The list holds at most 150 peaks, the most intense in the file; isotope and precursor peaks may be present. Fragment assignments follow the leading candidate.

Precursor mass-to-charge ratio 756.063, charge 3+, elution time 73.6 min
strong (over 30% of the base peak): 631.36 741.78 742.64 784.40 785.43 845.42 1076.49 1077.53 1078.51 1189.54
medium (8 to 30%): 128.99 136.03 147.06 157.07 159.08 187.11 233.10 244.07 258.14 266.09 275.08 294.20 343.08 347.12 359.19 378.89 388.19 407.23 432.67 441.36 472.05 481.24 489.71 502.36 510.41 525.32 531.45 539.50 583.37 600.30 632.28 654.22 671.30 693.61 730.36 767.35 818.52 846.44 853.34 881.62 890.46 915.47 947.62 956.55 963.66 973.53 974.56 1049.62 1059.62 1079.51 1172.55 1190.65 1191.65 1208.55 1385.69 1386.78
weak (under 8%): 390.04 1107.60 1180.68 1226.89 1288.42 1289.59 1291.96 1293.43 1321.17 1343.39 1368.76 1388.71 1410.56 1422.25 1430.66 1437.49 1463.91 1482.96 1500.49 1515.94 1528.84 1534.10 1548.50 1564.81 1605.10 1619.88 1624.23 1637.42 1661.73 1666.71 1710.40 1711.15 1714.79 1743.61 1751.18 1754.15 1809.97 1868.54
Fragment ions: b7 784.40; y13 2+ 741.78; b10 1077.53; y9 1076.49; y10 1189.54; y5 631.36; y7 845.42; b10 M+1 1078.51; b7 M+1 785.43; y6 730.36; b7-NH3 767.35; b8 2+ 441.36; b6 671.30; y8 973.53; a2 or b3 2+ 157.07; y4 502.36; y12 1385.69; y5 M+1 632.28; y1 147.06; y12 M+1 1386.78; y2-NH3 258.14; y12 2+ 693.61; y7 M+1 846.44; b9 2+ 489.71; y2 275.08; b6-NH3 654.22; b10 2+ 539.50; y8 M+1 974.56; b15 2+ 818.52; y3 388.19; y10-NH3 1172.55; y12-NH3 1368.76
Candidates:
- ALKDENLPPVICQDVENLQK - 0.99
Modified residues: none | Elemental formula: C98H164N26O33S

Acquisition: Derived from Mus musculus. Conditions of this sample: strain: Swiss; material: brain synaptic membrane fraction; time: postnatal day 15. The proteins were cleaved with trypsin. Setup: Orbitrap Fusion, HCD. Fragment tolerance: 0.5 m/z.